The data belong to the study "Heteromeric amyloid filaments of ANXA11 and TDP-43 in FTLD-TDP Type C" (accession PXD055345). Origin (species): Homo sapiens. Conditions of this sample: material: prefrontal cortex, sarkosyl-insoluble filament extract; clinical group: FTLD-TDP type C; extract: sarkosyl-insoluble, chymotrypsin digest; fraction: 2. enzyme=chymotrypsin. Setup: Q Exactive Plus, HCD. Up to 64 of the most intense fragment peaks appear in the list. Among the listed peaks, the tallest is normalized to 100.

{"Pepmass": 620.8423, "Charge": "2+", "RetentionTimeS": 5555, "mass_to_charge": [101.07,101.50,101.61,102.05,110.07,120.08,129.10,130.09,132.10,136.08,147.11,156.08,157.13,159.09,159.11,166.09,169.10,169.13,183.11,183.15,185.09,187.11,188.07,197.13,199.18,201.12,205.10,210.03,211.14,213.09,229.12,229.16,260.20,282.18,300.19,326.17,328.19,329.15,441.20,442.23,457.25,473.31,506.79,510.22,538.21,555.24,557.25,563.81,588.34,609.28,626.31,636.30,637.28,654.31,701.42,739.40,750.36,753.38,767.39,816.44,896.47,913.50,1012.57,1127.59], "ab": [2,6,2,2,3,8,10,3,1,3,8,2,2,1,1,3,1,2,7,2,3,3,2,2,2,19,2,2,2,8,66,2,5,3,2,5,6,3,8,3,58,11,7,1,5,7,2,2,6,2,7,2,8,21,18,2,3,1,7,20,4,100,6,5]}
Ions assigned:
m/z 147.11: y1 +K
m/z 260.20: y2 +I
m/z 473.31: y4 +NV
m/z 588.34: y5 +D
m/z 701.42: y6 +L
m/z 816.44: y7 +D
m/z 913.50: y8 +P
m/z 457.25: y8^2
m/z 1012.57: y9 +V
m/z 506.79: y9^2
m/z 1127.59: y10 +D
m/z 229.12: b2 +LD
m/z 328.19: b3 +V
m/z 129.10: y1-H2O
m/z 130.09: y1-NH3
m/z 896.47: y8-NH3
m/z 750.36: b7-H2O
m/z 201.12: a2
m/z 300.19: a3
m/z 169.13: int VP-CO
m/z 185.09: int PD-CO
m/z 197.13: int VP
m/z 213.09: int PD
m/z 326.17: int PDL
m/z 329.15: int DNV
m/z 441.20: int PDLD
m/z 555.24: int PDLDN
m/z 654.31: int PDLDNV
Suggested sequence: LDVPDLDNVIK
Conf.: 0.99
Mods: none
Formula: C55H93N13O19
Monoisotopic mass: 1239.6711 Da
Precursor mass error: -0.8 ppm
Cleavages seen: 9 of 10
From protein: Very-long-chain 3-oxoacyl-CoA reductase (HSD17B12, Q53GQ0)
Position in protein: 145-155
Observed mass: 1239.670 Da
Order not shown by the fragments: N8-V9